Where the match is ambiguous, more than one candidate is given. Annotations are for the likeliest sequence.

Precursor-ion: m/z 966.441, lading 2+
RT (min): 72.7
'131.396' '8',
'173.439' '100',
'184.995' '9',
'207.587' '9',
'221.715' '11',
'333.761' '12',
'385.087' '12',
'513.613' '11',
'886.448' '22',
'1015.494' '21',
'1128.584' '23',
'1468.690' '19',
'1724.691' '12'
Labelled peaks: 886.45 = y8; 1015.49 = y9 +E; 1128.58 = y10 +L; 1468.69 = y13 +PDQ
Candidates: {"MTSGSPDQLETDANNPVR": "tentative, 60%"}
Observed mass: 1930.867 Da

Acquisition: Derived from Mus musculus. Experimental condition: material: testis lysate; treatment: SLX/SLXL1 antibody immunoprecipitation. The peptides result from digestion with trypsin. Fragmentation used: HCD.